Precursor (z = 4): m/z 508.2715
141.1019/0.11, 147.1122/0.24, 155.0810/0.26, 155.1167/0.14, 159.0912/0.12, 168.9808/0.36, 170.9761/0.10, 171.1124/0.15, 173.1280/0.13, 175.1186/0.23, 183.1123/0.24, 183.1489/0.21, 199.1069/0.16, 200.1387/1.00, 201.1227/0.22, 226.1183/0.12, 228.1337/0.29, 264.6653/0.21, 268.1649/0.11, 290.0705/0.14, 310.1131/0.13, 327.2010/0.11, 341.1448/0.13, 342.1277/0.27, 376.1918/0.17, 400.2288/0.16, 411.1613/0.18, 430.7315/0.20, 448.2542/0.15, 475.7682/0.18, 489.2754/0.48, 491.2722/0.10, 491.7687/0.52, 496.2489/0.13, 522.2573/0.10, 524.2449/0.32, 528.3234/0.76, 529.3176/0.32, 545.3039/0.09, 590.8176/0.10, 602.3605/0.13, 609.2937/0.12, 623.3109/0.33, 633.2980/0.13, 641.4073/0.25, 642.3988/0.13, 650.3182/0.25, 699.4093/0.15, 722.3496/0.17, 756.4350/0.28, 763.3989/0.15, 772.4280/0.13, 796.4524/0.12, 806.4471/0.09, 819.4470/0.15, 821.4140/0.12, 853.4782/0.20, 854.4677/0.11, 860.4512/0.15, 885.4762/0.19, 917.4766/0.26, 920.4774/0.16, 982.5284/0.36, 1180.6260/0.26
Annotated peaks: y1 (147.1122), y4 (528.3234), y4++ (264.6653), y5 (641.4073), y6 (756.4350), y7 (885.4762), y8 (982.5284), y8++ (491.7687), y10 (1180.6260), y10++ (590.8176), b2 (228.1337), b3 (327.2010), a2 (200.1387), internal-GDH (310.1131), internal-PQ[+0.9840]D (342.1277), internal-TGDH (411.1613)
Proposed sequence: NLVTGDHIPTPQ[+0.9840]DLPQRK
Assignment confidence: 0.99
Other possibilities: nothing close
Calculated mass: 2029.0593 Da
Precursor mass error: -1.2 ppm
Intensity explained: 38%
Measured neutral mass: 2029.057 Da
Order not fixed by the main ion series: N1-L2, T4-I8, P9-T10, P15-R17

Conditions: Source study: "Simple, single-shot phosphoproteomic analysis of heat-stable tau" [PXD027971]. Species listed for the study: Macaca mulatta and Rattus norvegicus. Conditions of this sample: material: dorsolateral prefrontal cortex; time: 15.5 years of age; age group: young; extract: heat-stable fraction, total lysate (unenriched). Digest: trypsin. The instrument in this experiment was Q Exactive.